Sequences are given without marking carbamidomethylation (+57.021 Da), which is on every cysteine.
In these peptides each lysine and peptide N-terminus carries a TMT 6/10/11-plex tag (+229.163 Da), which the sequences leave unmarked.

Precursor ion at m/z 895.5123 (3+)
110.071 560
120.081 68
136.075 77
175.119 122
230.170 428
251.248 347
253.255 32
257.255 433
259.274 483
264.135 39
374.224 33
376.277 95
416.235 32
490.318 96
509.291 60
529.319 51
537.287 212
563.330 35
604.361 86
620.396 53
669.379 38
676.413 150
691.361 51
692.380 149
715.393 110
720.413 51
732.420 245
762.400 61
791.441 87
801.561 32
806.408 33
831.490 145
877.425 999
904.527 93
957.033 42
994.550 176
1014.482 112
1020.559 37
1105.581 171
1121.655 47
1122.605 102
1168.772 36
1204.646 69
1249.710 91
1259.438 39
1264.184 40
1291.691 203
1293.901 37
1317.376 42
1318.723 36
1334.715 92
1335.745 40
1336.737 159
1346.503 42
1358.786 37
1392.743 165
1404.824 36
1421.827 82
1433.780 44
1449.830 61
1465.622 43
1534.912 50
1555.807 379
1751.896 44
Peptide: LKEEYQSLIQYVQNNK [firm, 99%]
Mass error: -0.1 ppm | Bond coverage: 11 of 15 | Precursor neutral mass: 2683.515 Da | Order not fixed by the main ion series: L1-Y5
Peak annotations:
110.071 560 ?
120.081 68 ?
136.075 77 imm(Y)
175.119 122 ?
230.170 428 cleaved tag
251.248 347 ?
253.255 32 ?
257.255 433 ?
259.274 483 ?
264.135 39 ?
374.224 33 ?
376.277 95 y1
416.235 32 ?
490.318 96 y2
509.291 60 ?
529.319 51 ?
537.287 212 ?
563.330 35 ?
604.361 86 y3
620.396 53 ?
669.379 38 ?
676.413 150 ?
691.361 51 ?
692.380 149 ?
715.393 110 y4-NH3
720.413 51 ?
732.420 245 y4
762.400 61 ?
791.441 87 ?
801.561 32 a3
806.408 33 ?
831.490 145 y5
877.425 999 ?
904.527 93 ?
957.033 42 ?
994.550 176 y6
1014.482 112 ?
1020.559 37 ?
1105.581 171 y7-NH3
1121.655 47 b5
1122.605 102 y7
1168.772 36 ?
1204.646 69 ?
1249.710 91 b6
1259.438 39 ?
1264.184 40 ?
1291.691 203 ?
1293.901 37 ?
1317.376 42 ?
1318.723 36 b7-H2O
1334.715 92 ?
1335.745 40 ?
1336.737 159 b7
1346.503 42 ?
1358.786 37 ?
1392.743 165 ?
1404.824 36 ?
1421.827 82 ?
1433.780 44 ?
1449.830 61 b8
1465.622 43 ?
1534.912 50 ?
1555.807 379 ?
1751.896 44 ?
Probably co-isolated: GSYPGADHIYTSSNVLDIIGFAR/3 at m/z 894.80, with y1 175.119, b2 374.224, b3 537.287, y5 563.330, y6 676.413, b5 691.361, b6 762.400, y7 791.441, b7 877.425, y8 904.527, b8 1014.482, y12 1291.691, y13 1392.743, y14 1555.807

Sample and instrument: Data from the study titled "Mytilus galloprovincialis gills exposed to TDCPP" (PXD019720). In terms of species, the sample is from Mytilus galloprovincialis. The sample: run type: fraction series; material: gills; mixed conditions: control, solvent control (acetone) and TDCPP 10 µg/L at 7 and 28 days; extract: high pH reversed-phase peptide fraction; fraction: fraction 7. The digest was prepared with trypsin. Data acquired on LTQ Orbitrap Elite.